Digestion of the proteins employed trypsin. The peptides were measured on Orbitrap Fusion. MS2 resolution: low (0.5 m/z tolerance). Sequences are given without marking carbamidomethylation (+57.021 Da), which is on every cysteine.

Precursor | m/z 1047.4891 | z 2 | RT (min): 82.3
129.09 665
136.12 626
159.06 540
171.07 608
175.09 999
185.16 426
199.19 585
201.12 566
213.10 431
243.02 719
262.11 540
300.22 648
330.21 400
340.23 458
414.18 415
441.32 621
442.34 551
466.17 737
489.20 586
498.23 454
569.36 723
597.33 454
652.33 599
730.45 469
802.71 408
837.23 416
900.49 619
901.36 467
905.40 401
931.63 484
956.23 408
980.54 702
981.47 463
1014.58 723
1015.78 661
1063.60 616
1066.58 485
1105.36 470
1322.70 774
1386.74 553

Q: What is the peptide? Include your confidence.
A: TPNQGVGAEM(ox)IAEQWGFSR
Chance of being right: 0.99

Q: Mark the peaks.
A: 159.06 is imm W | 171.07 is a2 | 175.09 is y1 | 199.19 is b2 | 262.11 is y2 | 441.32 is b4 | 466.17 is y4 | 498.23 is b5 | 597.33 is b6 | 652.33 is y5 | 980.54 is y8 | 981.47 is y8 isotope

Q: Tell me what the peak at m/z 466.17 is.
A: The peak at m/z 466.17 is the ion y4, which here means the last 4 residues (GFSR), charge 1+.

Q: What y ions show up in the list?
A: y1, y2, y4, y5 and y8.